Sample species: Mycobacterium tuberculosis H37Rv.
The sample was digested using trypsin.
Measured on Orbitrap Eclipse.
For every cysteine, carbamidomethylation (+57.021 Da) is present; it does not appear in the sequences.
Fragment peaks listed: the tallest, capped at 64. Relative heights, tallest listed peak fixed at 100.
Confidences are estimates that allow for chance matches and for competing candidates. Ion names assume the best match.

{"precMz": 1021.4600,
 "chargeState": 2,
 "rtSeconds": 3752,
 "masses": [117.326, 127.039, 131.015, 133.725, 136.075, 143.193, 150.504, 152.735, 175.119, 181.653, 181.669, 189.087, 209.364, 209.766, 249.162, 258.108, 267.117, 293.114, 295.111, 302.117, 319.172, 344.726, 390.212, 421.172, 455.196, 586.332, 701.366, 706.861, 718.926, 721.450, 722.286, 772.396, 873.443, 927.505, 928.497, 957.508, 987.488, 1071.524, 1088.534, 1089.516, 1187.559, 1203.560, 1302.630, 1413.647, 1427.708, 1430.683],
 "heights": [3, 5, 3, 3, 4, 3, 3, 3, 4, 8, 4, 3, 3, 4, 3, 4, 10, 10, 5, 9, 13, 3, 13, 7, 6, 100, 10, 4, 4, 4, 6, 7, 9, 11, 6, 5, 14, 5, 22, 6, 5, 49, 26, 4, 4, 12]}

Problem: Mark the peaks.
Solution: 136.075 [imm. Y]; 175.119 [y1]; 189.087 [b2]; 258.108 [EQ internal]; 267.117 [MY-CO internal]; 293.114 [YE internal]; 295.111 [MY internal]; 302.117 [b3-H2O]; 319.172 [y3]; 390.212 [y4]; 421.172 [YEQ internal]; 586.332 [y6]; 722.286 [b6-H2O]; 772.396 [y8]; 873.443 [y9]; 987.488 [y10]; 1088.534 [y11]; 1203.560 [y12]; 1302.630 [y13]; 1430.683 [y14]

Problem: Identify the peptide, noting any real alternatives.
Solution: TSMYEQVDTNTADPVAGSR
Assignment confidence: almost certain, 99%

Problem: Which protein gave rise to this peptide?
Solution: Conserved protein (Rv3075c, I6YF40), residues 2 to 20.

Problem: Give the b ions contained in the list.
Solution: b2.

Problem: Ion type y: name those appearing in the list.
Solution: y1, y3, y4, y6, y8, y9, y10, y11, y12, y13 and y14.